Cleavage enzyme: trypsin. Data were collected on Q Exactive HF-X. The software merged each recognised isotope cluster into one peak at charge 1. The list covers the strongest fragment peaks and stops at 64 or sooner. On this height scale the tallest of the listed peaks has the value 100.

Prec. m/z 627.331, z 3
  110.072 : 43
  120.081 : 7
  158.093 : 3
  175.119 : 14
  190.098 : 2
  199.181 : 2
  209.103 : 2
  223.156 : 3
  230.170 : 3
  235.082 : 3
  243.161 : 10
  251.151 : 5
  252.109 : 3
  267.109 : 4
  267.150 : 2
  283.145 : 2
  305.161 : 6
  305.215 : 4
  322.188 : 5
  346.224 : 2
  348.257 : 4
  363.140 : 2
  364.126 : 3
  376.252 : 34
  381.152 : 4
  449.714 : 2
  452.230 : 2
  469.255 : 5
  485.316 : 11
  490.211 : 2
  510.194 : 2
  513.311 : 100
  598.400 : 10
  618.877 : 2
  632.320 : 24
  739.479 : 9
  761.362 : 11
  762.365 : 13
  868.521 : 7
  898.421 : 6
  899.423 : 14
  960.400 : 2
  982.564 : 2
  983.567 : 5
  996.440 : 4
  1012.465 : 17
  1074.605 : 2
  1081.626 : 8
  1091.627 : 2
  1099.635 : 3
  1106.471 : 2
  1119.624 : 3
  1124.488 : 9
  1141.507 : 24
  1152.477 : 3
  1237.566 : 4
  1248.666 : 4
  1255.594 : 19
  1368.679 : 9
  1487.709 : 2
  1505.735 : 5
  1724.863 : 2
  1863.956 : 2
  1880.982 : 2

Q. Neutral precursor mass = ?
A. 1878.971 Da, found by subtracting 1.00728 from the m/z and multiplying the difference by 3.

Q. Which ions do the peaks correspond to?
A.
ion	m/z
y1	175.12
y2	322.19
y3	469.26
y4	632.32
y5	761.36
y6	898.42
y6++	449.71
y7	1012.47
y8	1141.51
b1	376.25
b2	513.31
b4	739.48
b5	868.52
b6	982.56
b7	1119.62
b8	1248.67
y1-NH3	158.09
y2-NH3	305.16
y3-NH3	452.23
y8-NH3	1124.49
y9-NH3	1237.57
y11-NH3	1487.71
a1	348.26
a2	485.32
a3	598.40
a7	1091.63
int(HL-CO)	223.16
int(HL)	251.15
int(NH)	252.11
int(HE)	267.11
int(ENH-H2O)	363.14
int(ENH)	381.15
int(ENHE)	510.19
immonium H	110.07
immonium F	120.08
cleaved tag	305.22

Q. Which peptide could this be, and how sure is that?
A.
  (+304.21)-AHLIENHEYFFR | 99%

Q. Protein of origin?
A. Titin (TTN, A0A9F5I8Y1), residues 17357 to 17368.

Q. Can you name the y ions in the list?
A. y1, y2, y3, y4, y5, y6, y7 and y8.